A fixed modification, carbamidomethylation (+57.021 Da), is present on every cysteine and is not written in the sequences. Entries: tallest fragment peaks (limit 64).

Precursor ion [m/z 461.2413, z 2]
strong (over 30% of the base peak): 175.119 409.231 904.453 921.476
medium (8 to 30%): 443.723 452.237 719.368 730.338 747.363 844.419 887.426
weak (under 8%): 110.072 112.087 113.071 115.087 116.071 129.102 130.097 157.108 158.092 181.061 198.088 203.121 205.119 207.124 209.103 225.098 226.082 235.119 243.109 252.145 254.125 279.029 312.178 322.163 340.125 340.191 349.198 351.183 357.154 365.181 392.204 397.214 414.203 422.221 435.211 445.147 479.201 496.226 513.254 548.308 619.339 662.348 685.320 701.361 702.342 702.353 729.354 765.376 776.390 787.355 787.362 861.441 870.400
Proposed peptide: QNNRPHR, probability 0.99
Modified residues: none
Elemental formula: C36H60N18O11
Bonds covered: 6 of 6
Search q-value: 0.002
Precursor neutral mass: 920.468 Da
Cleavage: one end was not made by the enzyme
Order not shown by the fragments: none
Identified fragments: Imm-H = 110.072; Imm-R-NH3 = 112.087; y1-H2O = 157.108; y1-NH3 = 158.092; y1 = 175.119; internal PH-CO = 207.124; b2-H2O = 225.098; b2-NH3 = 226.082; internal PH = 235.119; b2 = 243.109; y2 = 312.178; b3-NH3 = 340.125; y5++ = 340.191; b3 = 357.154; b6-H2O++ = 365.181; y3-NH3 = 392.204; y6++ = 397.214; y3 = 409.231; p-H2O++ = 452.237; b4-NH3 = 496.226; b4 = 513.254; y4-NH3 = 548.308; y5-NH3 = 662.348; a6 = 719.368; b6-H2O = 729.354; b6-NH3 = 730.338; b6 = 747.363; y6-NH3 = 776.390; p = 921.476

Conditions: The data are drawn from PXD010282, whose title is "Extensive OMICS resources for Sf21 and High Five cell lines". The study covers Spodoptera frugiperda and Trichoplusia ni. Conditions of this sample: strain: Sf21; material: cells; extract: tryptic peptides, high pH reversed-phase prefractionated; method: MaxQuant Andromeda peak list, HCD FTMS. The peptides come from proteins digested with trypsin. Fragment m/z values are singly charged equivalents where a charge could be assigned, and as recorded otherwise.